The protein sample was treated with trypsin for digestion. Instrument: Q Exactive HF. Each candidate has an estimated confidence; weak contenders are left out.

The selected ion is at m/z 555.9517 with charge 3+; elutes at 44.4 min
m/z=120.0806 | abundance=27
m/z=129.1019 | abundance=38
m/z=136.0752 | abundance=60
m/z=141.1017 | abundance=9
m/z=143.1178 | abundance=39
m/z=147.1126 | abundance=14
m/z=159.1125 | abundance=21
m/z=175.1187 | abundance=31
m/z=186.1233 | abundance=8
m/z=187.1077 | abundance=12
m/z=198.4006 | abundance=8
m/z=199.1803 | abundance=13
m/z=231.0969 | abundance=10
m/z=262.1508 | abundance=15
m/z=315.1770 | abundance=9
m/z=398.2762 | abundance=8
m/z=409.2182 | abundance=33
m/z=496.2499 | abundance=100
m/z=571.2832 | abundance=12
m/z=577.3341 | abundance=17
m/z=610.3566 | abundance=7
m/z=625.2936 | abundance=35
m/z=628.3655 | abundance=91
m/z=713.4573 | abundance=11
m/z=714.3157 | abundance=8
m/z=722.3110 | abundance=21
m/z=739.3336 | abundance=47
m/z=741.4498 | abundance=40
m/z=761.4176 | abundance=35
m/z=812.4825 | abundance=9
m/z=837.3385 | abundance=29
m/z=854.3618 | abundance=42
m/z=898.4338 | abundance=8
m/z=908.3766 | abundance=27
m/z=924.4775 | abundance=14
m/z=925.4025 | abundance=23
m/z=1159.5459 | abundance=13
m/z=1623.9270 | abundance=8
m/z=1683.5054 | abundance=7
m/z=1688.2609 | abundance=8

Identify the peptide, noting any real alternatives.
KLGVTEIADNESFSR [99%]

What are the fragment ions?
496.2499 y4 | 628.3655 b6 | 739.3336 y6 | 854.3618 y7 | 741.4498 b7 | 625.2936 y5 | 409.2182 y3 | 175.1187 y1 | 837.3385 y7-NH3 | 908.3766 y8-NH3 | 120.0806 immonium F | 925.4025 y8 | 722.3110 y6-NH3 | 262.1508 y2 | 713.4573 a7 | 231.0969 int(TE) | 141.1017 b3-H2O²⁺ | 812.4825 b8 | 398.2762 b4 | 610.3566 b6-H2O

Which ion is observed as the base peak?
m/z 496.2499 is y4: the last 4 residues (SFSR), charge 1+.

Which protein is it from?
PID domain-containing protein (G4LX29), residues 26 to 40.

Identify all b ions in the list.
b4, b6, b7 and b8.